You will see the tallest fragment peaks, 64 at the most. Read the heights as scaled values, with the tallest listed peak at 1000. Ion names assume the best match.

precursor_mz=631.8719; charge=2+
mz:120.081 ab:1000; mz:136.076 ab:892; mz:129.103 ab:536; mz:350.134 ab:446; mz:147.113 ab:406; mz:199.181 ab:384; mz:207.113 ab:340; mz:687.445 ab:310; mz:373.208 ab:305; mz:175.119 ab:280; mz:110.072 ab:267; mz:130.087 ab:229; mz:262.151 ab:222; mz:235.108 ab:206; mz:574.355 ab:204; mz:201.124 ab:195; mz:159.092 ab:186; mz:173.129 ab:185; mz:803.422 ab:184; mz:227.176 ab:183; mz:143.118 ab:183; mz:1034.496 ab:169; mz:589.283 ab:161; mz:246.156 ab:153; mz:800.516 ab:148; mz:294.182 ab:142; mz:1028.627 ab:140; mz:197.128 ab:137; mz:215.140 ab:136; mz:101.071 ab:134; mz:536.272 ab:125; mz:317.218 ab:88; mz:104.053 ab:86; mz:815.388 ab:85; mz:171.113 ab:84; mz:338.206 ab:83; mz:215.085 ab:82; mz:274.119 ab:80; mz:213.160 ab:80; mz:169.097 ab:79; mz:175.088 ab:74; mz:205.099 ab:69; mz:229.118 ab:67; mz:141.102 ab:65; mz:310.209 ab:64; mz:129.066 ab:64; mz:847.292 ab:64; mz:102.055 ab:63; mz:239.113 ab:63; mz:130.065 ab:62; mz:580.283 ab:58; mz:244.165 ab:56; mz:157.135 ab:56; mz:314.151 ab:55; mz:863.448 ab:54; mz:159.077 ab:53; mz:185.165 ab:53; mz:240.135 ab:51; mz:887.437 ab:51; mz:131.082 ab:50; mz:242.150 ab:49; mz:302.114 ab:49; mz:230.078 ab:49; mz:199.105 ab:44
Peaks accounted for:
- y1 +K, 147.113
- y3 +VA, 317.218
- y6 +GTV, 574.355
- y7 +L, 687.445
- y8 +I, 800.516
- y10 +DL, 1028.627
- b2 +YA, 235.108
- b3 +D, 350.134
- y1-18, 129.103
- y1-17, 130.087
- y2-17, 201.124
- a2, 207.113
- immonium Y, 136.076
Top hit: YADLILGTVVAK [99%]
Modifications: none
Formula: C59H99N13O17
Mass error: +0.8 ppm
From protein: TOG domain-containing protein (Tb10.389.0150, Q388R9)
Observed mass: 1261.729 Da

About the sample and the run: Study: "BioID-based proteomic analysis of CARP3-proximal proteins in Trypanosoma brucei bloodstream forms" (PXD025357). Sample organism: Trypanosoma brucei. The sample: material: cells; time: bloodstream form. Proteolysis was carried out with trypsin. MS used: Q Exactive. The peak lists were processed by MaxQuant, which moves fragments of known charge to their 1+ m/z.